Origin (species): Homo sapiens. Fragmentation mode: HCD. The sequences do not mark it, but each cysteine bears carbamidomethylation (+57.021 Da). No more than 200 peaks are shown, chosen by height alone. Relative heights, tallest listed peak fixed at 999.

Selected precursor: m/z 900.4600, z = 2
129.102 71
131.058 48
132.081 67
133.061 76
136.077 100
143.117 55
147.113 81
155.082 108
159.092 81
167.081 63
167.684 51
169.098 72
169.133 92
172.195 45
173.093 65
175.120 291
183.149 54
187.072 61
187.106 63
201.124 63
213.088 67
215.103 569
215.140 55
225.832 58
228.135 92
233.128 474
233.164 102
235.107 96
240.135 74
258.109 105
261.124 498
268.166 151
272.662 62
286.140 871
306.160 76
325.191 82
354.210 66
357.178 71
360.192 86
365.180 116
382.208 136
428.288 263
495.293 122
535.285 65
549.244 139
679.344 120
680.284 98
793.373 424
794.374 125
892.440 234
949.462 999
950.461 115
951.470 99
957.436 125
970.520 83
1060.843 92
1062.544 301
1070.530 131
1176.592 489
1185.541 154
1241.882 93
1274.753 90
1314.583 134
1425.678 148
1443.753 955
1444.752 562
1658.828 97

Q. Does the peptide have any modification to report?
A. None to report.

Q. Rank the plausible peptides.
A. VDAAPGLNLGVIMNEMR
Match confidence: very strong, 99%

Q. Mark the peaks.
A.
155.082 → int PG
169.098 → int AP
175.120 → y1
187.072 → int DA
187.106 → a2
215.103 → b2
228.135 → int LN
240.135 → int AAP
258.109 → int DAA
268.166 → int PGL
286.140 → b3
306.160 → y2
357.178 → b4
382.208 → int PGLN
495.293 → int PGLNL
549.244 → y4
680.284 → y5
793.373 → y6
794.374 → y6 13C
892.440 → y7
949.462 → y8
950.461 → y8 13C
951.470 → y8 13C2
1062.544 → y9
1176.592 → y10
1443.753 → y13
1444.752 → y13 13C

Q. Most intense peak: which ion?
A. m/z 949.462, ion y8, the last 8 residues (GVIMNEMR), charge 1+.

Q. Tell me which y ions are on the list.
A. y1, y2, y4, y5, y6, y7, y8, y9, y10 and y13.

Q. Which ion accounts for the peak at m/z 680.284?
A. mz=680.284; ion=y5; description=the last 5 residues (MNEMR), charge 1+